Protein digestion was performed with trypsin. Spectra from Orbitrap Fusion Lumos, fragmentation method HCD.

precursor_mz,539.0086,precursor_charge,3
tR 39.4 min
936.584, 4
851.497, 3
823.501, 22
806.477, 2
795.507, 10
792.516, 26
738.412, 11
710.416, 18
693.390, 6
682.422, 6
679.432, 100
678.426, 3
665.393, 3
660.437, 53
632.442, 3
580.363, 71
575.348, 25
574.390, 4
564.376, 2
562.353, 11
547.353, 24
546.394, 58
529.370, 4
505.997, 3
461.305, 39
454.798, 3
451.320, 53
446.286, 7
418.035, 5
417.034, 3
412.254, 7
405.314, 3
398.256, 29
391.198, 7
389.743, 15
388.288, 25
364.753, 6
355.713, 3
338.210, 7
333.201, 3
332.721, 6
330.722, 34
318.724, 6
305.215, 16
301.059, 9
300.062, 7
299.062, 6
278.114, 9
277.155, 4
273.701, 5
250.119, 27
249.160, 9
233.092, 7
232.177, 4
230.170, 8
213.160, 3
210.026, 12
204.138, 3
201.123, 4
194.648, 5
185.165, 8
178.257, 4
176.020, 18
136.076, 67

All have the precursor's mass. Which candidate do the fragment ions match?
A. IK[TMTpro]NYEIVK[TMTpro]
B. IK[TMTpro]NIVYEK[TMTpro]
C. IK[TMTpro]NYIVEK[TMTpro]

IK[TMTpro]NYIVEK[TMTpro], labeled C.

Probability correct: 0.99
Fragment ions:
ion	m/z
y(1) +K[TMTpro]	451.320
y(2) +E	580.363
y(3) +V	679.432
y(4) +I	792.516
b(2) +IK[TMTpro]	546.394
b(2)²⁺	273.701
b(3) +N	660.437
b(3)²⁺	330.722
b(4) +Y	823.501
b(4)²⁺	412.254
b(5) +I	936.584
y(2)-H2O	562.353
b(2)-NH3	529.370
b(4)-NH3	806.477
a(3)	632.442
a(4)	795.507
internal-IV-CO	185.165
internal-IV	213.160
internal-YI-CO	249.160
internal-NY-CO	250.119
internal-YI	277.155
internal-NY	278.114
internal-NYI	391.198
internal-K[TMTpro]N	547.353
internal-K[TMTpro]NY	710.416
imm(Y)	136.076
cleaved tag	305.215